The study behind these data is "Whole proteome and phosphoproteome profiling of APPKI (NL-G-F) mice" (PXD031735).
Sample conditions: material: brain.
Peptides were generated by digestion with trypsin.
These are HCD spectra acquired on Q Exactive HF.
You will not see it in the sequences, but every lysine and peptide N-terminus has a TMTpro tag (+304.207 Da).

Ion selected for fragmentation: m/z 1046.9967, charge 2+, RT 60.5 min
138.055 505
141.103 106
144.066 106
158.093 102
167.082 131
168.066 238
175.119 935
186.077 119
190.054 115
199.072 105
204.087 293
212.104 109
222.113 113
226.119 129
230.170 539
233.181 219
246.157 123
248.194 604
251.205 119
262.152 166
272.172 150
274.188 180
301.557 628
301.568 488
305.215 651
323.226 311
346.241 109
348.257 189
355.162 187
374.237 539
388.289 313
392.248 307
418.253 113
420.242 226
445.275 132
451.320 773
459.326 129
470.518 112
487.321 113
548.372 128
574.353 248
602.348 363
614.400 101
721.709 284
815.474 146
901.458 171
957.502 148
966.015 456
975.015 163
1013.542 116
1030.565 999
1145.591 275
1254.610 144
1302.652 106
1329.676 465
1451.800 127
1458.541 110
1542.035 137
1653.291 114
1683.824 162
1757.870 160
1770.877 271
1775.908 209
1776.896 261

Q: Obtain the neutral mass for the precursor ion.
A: Take the m/z, subtract 1.00728, multiply what remains by 2, and you get 2091.979 Da.

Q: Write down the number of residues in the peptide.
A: 15 amino acid residues.

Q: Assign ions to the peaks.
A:
y_1: 175.119
y_2: 274.188
y_5: 614.400
y_7: 815.474
y_9: 1030.565
y_10: 1145.591
y_1-NH3: 158.093
y_9-NH3: 1013.542
y_12-CH4SO: 1329.676
b_2-H3PO4: 487.321
b_3-H3PO4: 602.348
intact tag: 305.215

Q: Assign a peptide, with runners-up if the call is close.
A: S(+79.97)LDM(+15.99)TDNTNSQLVVR (very strong, 98%)